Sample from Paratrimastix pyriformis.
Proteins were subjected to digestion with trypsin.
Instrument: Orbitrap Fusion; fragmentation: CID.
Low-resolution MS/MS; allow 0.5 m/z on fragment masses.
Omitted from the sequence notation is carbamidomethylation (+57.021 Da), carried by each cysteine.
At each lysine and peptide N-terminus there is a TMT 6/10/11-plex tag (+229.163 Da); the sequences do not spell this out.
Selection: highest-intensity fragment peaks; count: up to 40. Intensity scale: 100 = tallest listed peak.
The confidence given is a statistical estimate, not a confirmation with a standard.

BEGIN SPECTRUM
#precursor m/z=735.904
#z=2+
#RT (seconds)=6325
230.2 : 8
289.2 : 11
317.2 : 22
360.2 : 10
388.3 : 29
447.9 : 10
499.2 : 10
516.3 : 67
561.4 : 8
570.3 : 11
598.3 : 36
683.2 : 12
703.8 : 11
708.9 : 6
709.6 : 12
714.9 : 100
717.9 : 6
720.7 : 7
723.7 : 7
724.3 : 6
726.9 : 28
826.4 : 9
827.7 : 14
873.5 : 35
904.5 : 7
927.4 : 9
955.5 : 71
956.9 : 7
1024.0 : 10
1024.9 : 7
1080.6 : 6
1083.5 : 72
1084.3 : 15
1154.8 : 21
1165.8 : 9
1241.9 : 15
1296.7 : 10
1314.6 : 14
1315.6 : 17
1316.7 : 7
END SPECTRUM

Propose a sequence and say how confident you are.
SAPLPMEPIMR (prob. 99%)

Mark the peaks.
[(289.2, "a1 or y2-NH3"), (317.2, "b1"), (360.2, "a2"), (388.3, "b2"), (499.2, "y4-NH3"), (516.3, "y4"), (598.3, "b4"), (726.9, "precursor-H2O²⁺"), (826.4, "b6"), (873.5, "y7"), (955.5, "b7"), (1083.5, "y9"), (1154.8, "y10"), (1165.8, "b9"), (1296.7, "b10")]